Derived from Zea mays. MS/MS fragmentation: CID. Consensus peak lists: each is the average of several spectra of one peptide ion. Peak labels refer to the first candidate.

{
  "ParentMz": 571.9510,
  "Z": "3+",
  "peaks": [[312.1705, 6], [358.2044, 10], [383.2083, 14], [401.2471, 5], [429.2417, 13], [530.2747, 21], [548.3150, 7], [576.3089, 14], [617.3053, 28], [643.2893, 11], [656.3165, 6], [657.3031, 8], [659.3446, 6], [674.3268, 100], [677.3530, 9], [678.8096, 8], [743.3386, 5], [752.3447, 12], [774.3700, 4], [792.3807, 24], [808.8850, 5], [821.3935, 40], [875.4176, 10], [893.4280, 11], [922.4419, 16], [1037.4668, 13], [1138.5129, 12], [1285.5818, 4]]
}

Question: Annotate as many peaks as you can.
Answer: y(2) +HR 312.1705 | y(3) +A 383.2083 | y(4) +F 530.2747 | y(5) +S 617.3053 | y(6) +G 674.3268 | y(7) +F 821.3935 | y(8) +T 922.4419 | y(9) +D 1037.4668 | y(10) +T 1138.5129 | y(11) +F 1285.5818 | y(11)^2 643.2893 | y(12)^2 +A 678.8096 | y(13)^2 +F 752.3447 | y(14)^2 +L 808.8850 | b(3) +PLF 358.2044 | b(4) +A 429.2417 | b(5) +F 576.3089 | b(6) +T 677.3530 | b(7) +D 792.3807 | b(8) +T 893.4280 | y(6)-H2O 656.3165 | y(6)-NH3 657.3031 | y(13)-H2O^2 743.3386 | b(6)-H2O 659.3446 | b(7)-H2O 774.3700 | b(8)-H2O 875.4176 | a(4) 401.2471 | a(5) 548.3150

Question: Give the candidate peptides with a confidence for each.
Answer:
1. PLFAFTDTFGSFAHR: 99%

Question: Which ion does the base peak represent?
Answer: Identity of m/z 674.3268: y(6) - the last 6 residues (GSFAHR), charge 1+.